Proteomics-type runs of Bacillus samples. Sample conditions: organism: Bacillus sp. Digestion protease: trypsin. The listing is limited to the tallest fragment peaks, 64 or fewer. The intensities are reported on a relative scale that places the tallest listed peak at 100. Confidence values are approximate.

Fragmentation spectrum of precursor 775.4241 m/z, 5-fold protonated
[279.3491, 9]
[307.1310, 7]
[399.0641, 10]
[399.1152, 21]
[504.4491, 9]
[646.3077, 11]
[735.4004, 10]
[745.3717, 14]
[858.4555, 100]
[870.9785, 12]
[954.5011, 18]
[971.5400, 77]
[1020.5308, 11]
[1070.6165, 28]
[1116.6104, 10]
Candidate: IKSDSDVLLVVGIGGSYLGARAAIEALNHAFYNTLPK (possible)
Measured neutral mass: 3872.084 Da
Labelled peaks:
646.3077 b6
735.4004 y6
745.3717 b7
858.4555 b8
971.5400 b9
1020.5308 y19-NH3²⁺
1070.6165 b10